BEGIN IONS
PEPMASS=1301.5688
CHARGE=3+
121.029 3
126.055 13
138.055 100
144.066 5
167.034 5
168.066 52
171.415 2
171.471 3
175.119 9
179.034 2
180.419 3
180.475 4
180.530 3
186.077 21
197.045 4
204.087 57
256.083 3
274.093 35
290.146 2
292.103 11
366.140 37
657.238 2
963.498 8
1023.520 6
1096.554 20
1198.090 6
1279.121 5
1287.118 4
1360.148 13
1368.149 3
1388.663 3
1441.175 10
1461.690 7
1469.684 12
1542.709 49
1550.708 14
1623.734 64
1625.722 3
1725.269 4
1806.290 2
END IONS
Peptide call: not identified
Precursor neutral mass: 3901.685 Da

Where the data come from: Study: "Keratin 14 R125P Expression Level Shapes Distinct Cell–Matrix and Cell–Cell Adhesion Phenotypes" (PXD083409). Organism(s): Homo sapiens. Proteolysis: trypsin. Mass spectrometer: Q Exactive HF.